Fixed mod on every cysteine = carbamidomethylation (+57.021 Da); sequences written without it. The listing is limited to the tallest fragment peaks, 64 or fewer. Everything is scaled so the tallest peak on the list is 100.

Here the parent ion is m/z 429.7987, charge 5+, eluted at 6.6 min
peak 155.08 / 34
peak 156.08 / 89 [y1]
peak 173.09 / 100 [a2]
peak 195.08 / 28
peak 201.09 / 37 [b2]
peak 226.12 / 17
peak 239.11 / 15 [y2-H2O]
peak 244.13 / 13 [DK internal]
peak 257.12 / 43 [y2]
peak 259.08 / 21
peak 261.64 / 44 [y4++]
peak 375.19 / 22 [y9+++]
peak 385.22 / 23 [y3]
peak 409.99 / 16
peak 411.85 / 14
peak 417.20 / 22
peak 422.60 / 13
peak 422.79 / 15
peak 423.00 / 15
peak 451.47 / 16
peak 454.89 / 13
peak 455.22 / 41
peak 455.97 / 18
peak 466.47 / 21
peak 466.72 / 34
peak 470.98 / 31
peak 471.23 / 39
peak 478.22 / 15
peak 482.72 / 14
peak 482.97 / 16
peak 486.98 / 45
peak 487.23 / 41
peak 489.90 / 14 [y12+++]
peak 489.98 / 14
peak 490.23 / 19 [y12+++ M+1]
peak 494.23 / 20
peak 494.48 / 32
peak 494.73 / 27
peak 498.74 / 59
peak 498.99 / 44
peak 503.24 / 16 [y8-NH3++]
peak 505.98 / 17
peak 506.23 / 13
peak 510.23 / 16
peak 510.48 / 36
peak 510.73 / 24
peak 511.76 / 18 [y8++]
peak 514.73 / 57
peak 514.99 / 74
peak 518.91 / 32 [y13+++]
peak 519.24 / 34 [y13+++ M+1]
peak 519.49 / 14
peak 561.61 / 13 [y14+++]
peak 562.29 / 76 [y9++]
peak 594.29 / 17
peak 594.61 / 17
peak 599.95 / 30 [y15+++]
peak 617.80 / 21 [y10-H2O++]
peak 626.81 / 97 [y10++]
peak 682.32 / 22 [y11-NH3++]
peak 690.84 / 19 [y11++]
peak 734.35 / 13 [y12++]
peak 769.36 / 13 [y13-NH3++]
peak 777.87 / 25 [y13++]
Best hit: AEM[Oxidation]DKSSQETQRSEHKTH - 99%
Intensity explained: 45% | Backbone bonds with an ion: 13 of 17 | Species: Homo sapiens | Measured neutral mass: 2143.957 Da | Order not fixed by the main ion series: A1-E2, Q11-E14

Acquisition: This sample is of Homo sapiens origin. Spectra were acquired by HCD fragmentation.